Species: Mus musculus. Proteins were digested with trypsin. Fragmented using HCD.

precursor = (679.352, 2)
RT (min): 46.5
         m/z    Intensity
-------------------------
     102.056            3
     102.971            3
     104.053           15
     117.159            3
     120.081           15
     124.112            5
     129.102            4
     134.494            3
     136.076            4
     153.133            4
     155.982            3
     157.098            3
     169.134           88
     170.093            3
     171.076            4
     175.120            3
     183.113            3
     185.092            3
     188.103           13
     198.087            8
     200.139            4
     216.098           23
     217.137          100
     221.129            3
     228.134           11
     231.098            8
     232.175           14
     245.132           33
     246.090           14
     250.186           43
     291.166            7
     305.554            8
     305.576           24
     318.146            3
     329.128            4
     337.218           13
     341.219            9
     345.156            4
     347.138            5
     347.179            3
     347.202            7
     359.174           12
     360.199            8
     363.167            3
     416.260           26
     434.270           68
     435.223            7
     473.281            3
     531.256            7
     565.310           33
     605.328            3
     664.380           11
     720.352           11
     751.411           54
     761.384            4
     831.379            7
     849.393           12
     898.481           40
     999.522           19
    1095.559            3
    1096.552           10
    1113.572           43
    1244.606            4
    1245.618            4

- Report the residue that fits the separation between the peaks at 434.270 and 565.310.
  That is a gap of 131.040, so it matches methionine (M) (residue mass 131.040).

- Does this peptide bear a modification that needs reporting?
  Yes, list a heavy SILAC label on K12.

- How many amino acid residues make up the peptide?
  It contains 12 residues.

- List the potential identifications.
  #1 IMNTFSVMPSPK[Label:13C(6)] 0.99

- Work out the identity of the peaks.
  immonium M	104.053
immonium F	120.081
y1	153.133
int PS-CO	157.098
int PS	185.092
int NT-CO	188.103
int NT-H2O	198.087
int NT	216.098
a2	217.137
y2-H2O	232.175
b2	245.132
int MN	246.090
y2	250.186
int SVM	318.146
int MNT-H2O	329.128
y3	337.218
int NTF-H2O	345.156
int MNT	347.138
b3	359.174
int NTF	363.167
y4-H2O	416.260
y4	434.270
int TFSV	435.223
y5	565.310
y6	664.380
y7	751.411
y8	898.481
y9	999.522
y10-H2O	1095.559
y10-NH3	1096.552
y10	1113.572
y11	1244.606
y11 M+1	1245.618

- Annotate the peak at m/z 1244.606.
  You are looking at y11 at m/z 1244.606, which corresponds to the last 11 residues (MNTFSVMPSPK), charge 1+.

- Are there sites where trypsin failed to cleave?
  None were missed.

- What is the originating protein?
  Tubulin beta-6 chain (Tubb6, Q922F4), residues 163 to 174 (shared; other genes: 2).